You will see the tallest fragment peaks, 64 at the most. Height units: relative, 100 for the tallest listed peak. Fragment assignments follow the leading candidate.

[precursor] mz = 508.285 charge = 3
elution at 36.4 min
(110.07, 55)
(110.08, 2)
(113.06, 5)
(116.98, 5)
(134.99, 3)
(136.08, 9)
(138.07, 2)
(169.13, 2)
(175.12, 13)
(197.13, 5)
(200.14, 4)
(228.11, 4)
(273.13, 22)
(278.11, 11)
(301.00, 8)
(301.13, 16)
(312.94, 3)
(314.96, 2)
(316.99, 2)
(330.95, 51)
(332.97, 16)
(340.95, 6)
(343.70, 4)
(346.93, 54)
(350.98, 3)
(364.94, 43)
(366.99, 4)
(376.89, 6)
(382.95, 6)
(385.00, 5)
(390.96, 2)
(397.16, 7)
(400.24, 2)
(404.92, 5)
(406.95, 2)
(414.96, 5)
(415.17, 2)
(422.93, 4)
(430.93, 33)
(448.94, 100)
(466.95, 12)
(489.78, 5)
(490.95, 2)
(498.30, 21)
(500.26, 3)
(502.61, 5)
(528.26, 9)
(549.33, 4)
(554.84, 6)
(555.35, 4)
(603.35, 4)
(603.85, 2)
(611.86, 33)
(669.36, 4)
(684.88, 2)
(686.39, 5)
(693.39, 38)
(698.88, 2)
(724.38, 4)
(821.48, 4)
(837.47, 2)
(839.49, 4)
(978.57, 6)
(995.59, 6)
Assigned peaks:
175.12: y1 +R
549.33: y4 +AFR
686.39: y5 +H
343.70: y5++
400.24: y6++ +I
995.59: y8 +PV
498.30: y8++
554.84: y9++ +I
611.86: y10++ +N
693.39: y11++ +Y
301.13: b2 +HY
415.17: b3 +N
528.26: b4 +I
724.38: b6 +PV
837.47: b7 +I
669.36: y5-NH3
978.57: y8-NH3
489.78: y8-NH3++
603.35: y10-NH3++
684.88: y11-NH3++
397.16: b3-H2O
273.13: a2
500.26: a4
502.61: parent-NH3+++
110.07: imm H
136.08: imm Y
Peptide: HYNIPVIHAFRR [almost certain]
Elemental formula: C71H107N23O15
Calculated monoisotopic mass: 1521.8317 Da
Backbone bonds with an ion: 8 of 11
Neutral mass: 1521.833 Da

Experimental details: The sample analysed here came from Homo sapiens. Digested with trypsin. How were the ions fragmented? By HCD.